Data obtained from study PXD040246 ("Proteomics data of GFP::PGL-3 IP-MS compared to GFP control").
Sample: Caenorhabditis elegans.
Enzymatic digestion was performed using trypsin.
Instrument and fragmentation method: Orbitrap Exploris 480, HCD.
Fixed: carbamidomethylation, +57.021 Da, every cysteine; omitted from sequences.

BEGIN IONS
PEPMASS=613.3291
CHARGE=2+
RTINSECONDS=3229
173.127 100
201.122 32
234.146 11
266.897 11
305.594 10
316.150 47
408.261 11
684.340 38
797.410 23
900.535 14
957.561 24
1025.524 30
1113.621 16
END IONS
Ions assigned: 173.127: a2 | 201.122: b2 | 234.146: y2 | 316.150: b3 | 684.340: y6 | 797.410: y7 | 1025.524: y9
Sequence: SLDLLYGMVSK
Reliability: 0.99
Other candidates: none close
Precursor mass error: +1.0 ppm
Source protein: AP-3 complex subunit delta (apd-3, O16637)
Location: 359-369
Taxon: Caenorhabditis elegans
Precursor neutral mass: 1224.644 Da